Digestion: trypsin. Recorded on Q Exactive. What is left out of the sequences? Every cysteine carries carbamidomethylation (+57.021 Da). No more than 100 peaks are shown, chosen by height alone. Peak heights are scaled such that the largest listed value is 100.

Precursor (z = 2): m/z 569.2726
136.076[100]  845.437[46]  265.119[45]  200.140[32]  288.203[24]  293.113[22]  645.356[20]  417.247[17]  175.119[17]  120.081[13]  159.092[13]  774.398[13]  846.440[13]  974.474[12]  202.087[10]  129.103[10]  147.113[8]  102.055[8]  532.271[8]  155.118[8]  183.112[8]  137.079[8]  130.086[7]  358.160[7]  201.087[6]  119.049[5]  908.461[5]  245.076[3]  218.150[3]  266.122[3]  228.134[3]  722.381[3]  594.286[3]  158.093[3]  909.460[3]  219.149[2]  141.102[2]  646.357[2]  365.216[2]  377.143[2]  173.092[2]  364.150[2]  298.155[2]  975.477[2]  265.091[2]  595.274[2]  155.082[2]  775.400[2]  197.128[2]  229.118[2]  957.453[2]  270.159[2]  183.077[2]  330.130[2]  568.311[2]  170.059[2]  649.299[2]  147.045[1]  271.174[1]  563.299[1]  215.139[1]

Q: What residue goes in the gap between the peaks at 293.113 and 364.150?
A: Gap: 71.037 | Match: alanine (A) | Residue mass: 71.037

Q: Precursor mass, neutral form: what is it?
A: It is 1136.531 Da, since (m/z − 1.00728) × 2 gives that value.

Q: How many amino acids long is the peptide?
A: It has 9 residues.

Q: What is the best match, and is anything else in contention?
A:
1. YEAELDEIR: 0.99

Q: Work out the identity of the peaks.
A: 175.119 = y1, 288.203 = y2, 417.247 = y3, 532.271 = y4, 645.356 = y5, 774.398 = y6, 845.437 = y7, 974.474 = y8, 293.113 = b2, 364.150 = b3, 158.093 = y1-NH3, 271.174 = y2-NH3, 957.453 = y8-NH3, 265.119 = a2, 173.092 = internal EA-CO, 183.077 = internal EA-H2O, 201.087 = internal EA, 229.118 = internal LD, 245.076 = internal DE, 330.130 = internal EAE, 358.160 = internal ELD, 102.055 = imm(E), 136.076 = imm(Y), 137.079 = imm(Y) 13C, 266.122 = a2 13C, 646.357 = y5 13C, 775.400 = y6 13C, 846.440 = y7 13C, 975.477 = y8 13C

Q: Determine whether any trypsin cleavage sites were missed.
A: The peptide contains none.

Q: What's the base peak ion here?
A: For m/z 136.076, the assignment is imm(Y): the immonium ion of tyrosine.